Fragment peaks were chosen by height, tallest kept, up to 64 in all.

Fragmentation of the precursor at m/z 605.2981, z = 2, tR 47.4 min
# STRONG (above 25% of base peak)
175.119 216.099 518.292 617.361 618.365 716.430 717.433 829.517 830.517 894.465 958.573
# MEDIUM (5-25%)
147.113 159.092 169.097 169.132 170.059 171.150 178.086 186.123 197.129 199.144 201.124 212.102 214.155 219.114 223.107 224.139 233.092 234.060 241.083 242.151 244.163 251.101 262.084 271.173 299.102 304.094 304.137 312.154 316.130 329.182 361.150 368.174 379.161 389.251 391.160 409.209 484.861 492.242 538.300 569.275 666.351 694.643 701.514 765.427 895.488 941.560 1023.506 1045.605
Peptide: WEEVQSYIR - fairly confident
Chemical formula: C55H80N14O17; Precursor error: -0.8 ppm; Matched intensity: 14%; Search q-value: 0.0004; Protein's organism: Bos taurus
Fragment assignments: 175.12 = y1, 538.30 = y4, 666.35 = y5, 765.43 = y6, 894.47 = y7, 1023.51 = y8, 316.13 = b2, 271.17 = y2-NH3, 159.09 = imm(W)
Apparently also in the isolation window: YSQLVVETIR (2+), giving 251.10 = b2, 379.16 = b3, 389.25 = y3, 492.24 = b4, 518.29 = y4, 617.36 = y5, 716.43 = y6, 829.52 = y7

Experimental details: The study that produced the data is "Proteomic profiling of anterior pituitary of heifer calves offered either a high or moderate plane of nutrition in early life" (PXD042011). Material from Bos taurus was analysed. The sample: material: anterior pituitary; time: 21 weeks of age. The protease used was trypsin. Acquired on Q Exactive HF with HCD.